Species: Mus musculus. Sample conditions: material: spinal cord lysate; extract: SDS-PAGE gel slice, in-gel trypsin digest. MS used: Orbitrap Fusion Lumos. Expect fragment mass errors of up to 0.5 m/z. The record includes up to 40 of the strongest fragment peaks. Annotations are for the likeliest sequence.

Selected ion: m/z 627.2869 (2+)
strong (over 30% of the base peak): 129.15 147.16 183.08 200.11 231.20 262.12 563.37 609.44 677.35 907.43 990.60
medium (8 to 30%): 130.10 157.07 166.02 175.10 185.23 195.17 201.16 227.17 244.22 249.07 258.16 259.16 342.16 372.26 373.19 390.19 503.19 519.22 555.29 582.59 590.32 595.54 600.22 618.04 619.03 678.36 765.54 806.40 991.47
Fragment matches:
y1 +K: 147.16
y2 +D: 262.12
y3 +Q: 390.19
y4 +L: 503.19
y5 +S: 590.32
y6 +S: 677.35
y7 +E: 806.40
y8 +T: 907.43
b2 +AQ: 200.11
y1-18: 129.15
y2-18: 244.22
y3-18: 372.26
y3-17: 373.19
b2-17: 183.08
y6 13C: 678.36
Likeliest peptide: AQM(+15.99)TESSLQDK
Confidence in the match: firm
Formula: C49H84N14O22S | Theoretical neutral mass: 1252.5605 Da | Mass error: -1.0 ppm | Explained intensity: 48% | Backbone bonds with an ion: 9 of 10 | Protein match: Nesprin-1 (Syne1, Q6ZWR6) | Neutral mass: 1252.559 Da | Residues whose order the peaks leave open: A1-Q2